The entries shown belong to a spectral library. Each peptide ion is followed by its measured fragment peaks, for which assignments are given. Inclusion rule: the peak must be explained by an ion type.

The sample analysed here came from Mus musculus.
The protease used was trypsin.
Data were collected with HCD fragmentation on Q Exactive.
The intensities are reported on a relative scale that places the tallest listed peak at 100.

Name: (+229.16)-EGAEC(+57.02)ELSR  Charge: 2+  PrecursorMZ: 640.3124
102.056	30	imm(E)
112.087	18	imm(R-NH3)
133.043	18	imm(C(cam))
158.093	37	y1-NH3
175.119	100	y1
230.171	97	intact tag
245.125	26	y2-NH3
262.151	16	y2
331.218	33	a1
359.213	55	b1
375.234	33	y3
416.235	24	b2
459.277	15	a3
487.273	47	b3
588.321	19	a4
616.315	79	b4
631.307	16	precursor-H2O(2+)
664.309	36	y5
748.349	14	a5
776.345	32	b5
877.393	35	a6
905.388	81	b6
921.410	51	y8
1018.470	18	b7
Probability: 99%

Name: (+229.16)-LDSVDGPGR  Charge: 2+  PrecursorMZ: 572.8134
112.087	4	imm(R-NH3)
155.082	5	internal GP
157.109	3	y1-H2O
158.092	8	y1-NH3
175.119	27	y1
212.103	3	internal GPG
215.114	3	y2-NH3
230.170	31	intact tag
312.167	5	y3-NH3
315.260	7	a1
343.254	10	b1
368.205	4	y4-H2O
369.188	9	y4-NH3
386.215	100	y4
458.282	21	b2
484.216	2	y5-NH3
517.320	2	a3
527.304	2	b3-H2O
545.314	11	b3
563.807	2	precursor-H2O(2+)
616.386	5	a4
626.371	2	b4-H2O
644.382	6	b4
687.342	8	y7
759.409	30	b5
816.431	6	b6
Probability: 99%